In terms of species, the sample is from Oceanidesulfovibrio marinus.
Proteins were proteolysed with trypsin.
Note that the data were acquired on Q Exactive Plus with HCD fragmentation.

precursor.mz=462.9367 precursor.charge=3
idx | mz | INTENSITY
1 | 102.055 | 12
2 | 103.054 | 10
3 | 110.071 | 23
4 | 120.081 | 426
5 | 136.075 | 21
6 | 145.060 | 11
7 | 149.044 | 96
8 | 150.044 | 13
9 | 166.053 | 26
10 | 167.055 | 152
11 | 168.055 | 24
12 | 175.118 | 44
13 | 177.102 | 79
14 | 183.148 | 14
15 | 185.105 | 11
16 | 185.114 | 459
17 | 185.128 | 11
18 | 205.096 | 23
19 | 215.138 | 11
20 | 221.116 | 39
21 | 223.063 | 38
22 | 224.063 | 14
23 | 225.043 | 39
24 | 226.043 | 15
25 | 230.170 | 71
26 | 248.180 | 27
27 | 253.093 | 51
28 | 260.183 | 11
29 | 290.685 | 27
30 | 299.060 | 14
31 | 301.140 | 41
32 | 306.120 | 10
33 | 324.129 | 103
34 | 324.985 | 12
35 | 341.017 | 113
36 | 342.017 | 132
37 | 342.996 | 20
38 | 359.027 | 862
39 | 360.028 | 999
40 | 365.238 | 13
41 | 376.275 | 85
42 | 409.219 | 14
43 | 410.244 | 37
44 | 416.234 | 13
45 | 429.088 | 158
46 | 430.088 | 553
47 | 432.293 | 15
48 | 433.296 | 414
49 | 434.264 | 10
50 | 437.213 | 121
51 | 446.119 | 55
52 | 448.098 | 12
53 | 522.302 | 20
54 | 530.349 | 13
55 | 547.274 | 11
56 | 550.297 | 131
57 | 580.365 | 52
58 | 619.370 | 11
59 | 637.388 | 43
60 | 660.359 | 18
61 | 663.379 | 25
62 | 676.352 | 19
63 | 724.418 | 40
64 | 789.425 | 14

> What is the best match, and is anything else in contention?
* DHALLISGFGK[TMT6plex] [firm, 99%]

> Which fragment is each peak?
110.071 (imm H), 120.081 (imm F), 230.170 (cleaved tag), 253.093 (b2), 290.685 (y3²⁺), 306.120 (b3-H2O), 324.129 (b3), 376.275 (y1), 409.219 (a4), 410.244 (y6-H2O²⁺), 433.296 (y2), 437.213 (b4), 522.302 (a5), 550.297 (b5), 580.365 (y3), 637.388 (y4), 663.379 (b6), 724.418 (y5), 789.425 (b8-H2O)

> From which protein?
Integration host factor subunit alpha (DQK91_03770, A0A6P1ZKF7), residues 44 to 54.

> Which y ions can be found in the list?
y1, y2, y3, y4 and y5.